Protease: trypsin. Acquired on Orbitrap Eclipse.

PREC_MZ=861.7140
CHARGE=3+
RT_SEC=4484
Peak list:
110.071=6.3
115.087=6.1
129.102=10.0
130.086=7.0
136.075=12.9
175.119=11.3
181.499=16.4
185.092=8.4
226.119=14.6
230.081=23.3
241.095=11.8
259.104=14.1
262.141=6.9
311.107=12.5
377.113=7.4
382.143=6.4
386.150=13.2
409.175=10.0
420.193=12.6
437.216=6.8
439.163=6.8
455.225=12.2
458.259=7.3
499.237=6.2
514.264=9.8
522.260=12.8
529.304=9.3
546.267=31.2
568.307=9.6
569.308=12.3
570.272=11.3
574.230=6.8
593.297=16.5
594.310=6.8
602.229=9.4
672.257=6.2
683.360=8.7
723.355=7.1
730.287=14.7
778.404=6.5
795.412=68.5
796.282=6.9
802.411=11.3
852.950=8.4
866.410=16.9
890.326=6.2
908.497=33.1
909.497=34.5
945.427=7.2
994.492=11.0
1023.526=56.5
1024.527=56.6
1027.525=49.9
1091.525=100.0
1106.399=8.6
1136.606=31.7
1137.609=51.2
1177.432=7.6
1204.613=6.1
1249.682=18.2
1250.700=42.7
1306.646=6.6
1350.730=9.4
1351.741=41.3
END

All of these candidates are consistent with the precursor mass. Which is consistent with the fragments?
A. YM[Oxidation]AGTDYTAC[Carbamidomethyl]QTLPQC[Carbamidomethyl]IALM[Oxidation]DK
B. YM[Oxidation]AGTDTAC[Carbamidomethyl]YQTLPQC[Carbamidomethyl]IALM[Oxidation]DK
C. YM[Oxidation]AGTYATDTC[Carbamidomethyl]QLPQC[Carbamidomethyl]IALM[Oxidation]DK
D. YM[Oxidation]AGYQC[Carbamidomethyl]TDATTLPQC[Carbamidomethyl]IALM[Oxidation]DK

The peptide is YM[Oxidation]AGYQC[Carbamidomethyl]TDATTLPQC[Carbamidomethyl]IALM[Oxidation]DK (D).

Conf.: 99%
Explained peaks: 262.14: y2 | 409.18: y3 | 522.26: y4 | 593.30: y5 | 866.41: y7 | 1091.53: y9 | 546.27: y9(2+) | 1204.61: y10 | 311.11: b2 | 382.14: b3 | 439.16: b4 | 602.23: b5 | 730.29: b6 | 890.33: b7 | 1106.40: b9 | 1177.43: b10 | 129.10: y1-18 | 130.09: y1-17 | 458.26: y4-64 | 802.41: y7-64 | 1027.53: y9-64 | 514.26: y9-64(2+) | 574.23: a5 | 377.11: internal C[Carbamidomethyl]TD | 386.15: internal PQC[Carbamidomethyl] | 499.24: internal LPQC[Carbamidomethyl] | 570.27: internal PQC[Carbamidomethyl]IA | 683.36: internal PQC[Carbamidomethyl]IAL | 136.08: imm(Y)